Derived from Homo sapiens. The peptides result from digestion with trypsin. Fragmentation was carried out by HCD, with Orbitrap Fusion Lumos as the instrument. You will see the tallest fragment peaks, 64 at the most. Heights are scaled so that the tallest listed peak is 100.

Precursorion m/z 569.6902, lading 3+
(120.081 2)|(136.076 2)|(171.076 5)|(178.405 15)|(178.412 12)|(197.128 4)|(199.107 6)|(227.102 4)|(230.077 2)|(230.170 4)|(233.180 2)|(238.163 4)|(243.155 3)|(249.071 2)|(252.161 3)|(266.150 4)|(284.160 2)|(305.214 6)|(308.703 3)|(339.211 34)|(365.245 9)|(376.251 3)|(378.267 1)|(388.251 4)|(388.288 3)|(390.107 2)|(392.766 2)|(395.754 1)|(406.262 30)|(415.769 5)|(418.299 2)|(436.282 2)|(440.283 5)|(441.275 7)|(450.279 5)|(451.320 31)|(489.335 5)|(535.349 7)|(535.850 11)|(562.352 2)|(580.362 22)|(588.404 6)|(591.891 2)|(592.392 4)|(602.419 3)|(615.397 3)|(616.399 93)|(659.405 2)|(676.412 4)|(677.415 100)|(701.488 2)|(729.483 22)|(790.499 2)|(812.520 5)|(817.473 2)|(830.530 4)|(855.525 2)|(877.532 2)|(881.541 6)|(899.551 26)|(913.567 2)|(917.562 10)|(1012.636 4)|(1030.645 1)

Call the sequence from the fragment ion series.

A neutral mass of 1706.049 Da follows from the precursor at m/z 569.6902 with charge 3+.

y series, read from the C-terminus, starting from water plus a proton (19.018):
y1 451.320: +432.302 = K(+304.21)
y2 580.362: +129.042 = E
y3 677.415: +97.053 = P
y4 790.499: +113.084 = L/I
y5 877.532: +87.033 = S
Difference between MH+ and the last y ion: 829.52 = a gap, left open

b-ion ladder, read starting at the N-terminus, from a single proton (1.007):
b1 406.262: +405.255 = T with the terminal +304.21
b3 616.399: +210.137 = a gap that fits L/I + P (order open)
b4 729.483: +113.084 = L/I
b5 830.530: +101.047 = T
b6 917.562: +87.032 = S
b7 1030.645: +113.083 = L/I
MH+ - H2O - last b ion: 658.40 = a gap, left open

From these steps alone: (tmtpro)-T[gap 210.137]LTSLPEK(tmtpro). L = Leu or Ile.

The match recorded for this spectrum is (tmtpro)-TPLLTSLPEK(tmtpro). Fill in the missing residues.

210.137: PL, 210.137 by calculation
Calculated mass 1706.048 Da; observed 1706.049 Da.

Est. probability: 99%
Annotation: 677.415: y3+, 616.399: b3+, 339.211: y3++, 451.320: y1+, 406.262: b1+, 899.551: b6-H2O+, 580.362: y2+, 729.483: b4+, 917.562: b6+, 199.107: int. PE-CO, 305.214: intact tag, 588.404: a3+, 812.520: b5-H2O+, 830.530: b5+, 227.102: int. PE, 1012.636: b7-H2O+, 790.499: y4+, 562.352: y2-H2O+, 701.488: a4+, 659.405: y3-H2O+, 877.532: y5+, 1030.645: b7+, 378.267: a1+, 395.754: y4++